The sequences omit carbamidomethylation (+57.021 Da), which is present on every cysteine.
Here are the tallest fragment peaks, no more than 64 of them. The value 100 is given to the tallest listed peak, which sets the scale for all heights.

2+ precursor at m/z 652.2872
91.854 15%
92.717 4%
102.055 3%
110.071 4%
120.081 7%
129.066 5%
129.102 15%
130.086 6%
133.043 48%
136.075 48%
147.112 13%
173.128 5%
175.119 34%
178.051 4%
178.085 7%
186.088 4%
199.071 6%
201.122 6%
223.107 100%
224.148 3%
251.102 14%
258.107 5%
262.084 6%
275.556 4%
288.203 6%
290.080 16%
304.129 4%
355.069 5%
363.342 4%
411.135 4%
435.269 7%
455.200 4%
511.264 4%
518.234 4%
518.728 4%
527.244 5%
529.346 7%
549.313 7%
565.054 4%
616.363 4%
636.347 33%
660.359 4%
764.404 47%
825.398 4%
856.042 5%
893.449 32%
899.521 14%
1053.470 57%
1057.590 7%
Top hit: SYCEQSNFIR - firm, 99%
Mass error: -4.9 ppm | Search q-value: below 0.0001 | Protein: Vacuolar import and degradation protein 22 (VID22, Q05934) | Location: 772-781 | Taxon: Saccharomyces cerevisiae | Neutral mass: 1302.560 Da
Ions assigned:
  102.055 immonium E
  120.081 immonium F
  133.043 immonium C(cam)
  136.075 immonium Y
  175.119 y1
  223.107 a2
  251.102 b2
  258.107 EQ internal
  262.084 CE-28 internal
  288.203 y2
  290.080 CE internal
  411.135 b3
  435.269 y3
  518.234 y8-18(2+)
  518.728 y8-17(2+)
  527.244 y8(2+)
  549.313 y4
  636.347 y5
  764.404 y6
  893.449 y7
  1053.470 y8

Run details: Derived from Saccharomyces cerevisiae. Benchmark study testing how statistical analysis affects the detection of differentially abundant proteins in label-free LC-MS/MS. Four samples with a constant yeast tryptic digest background were spiked with six proteins at different known amounts, and each sample was analysed in three acquisitions. This project holds the OpenMS analysis exported to mzTab. Sample conditions: strain: S288c (ATCC 204508); material: tryptic digest of whole cells with spiked-in protein digests; spike-in mixture: sample 1. Protein digestion was performed with trypsin. Instrument: Q Exactive, HCD.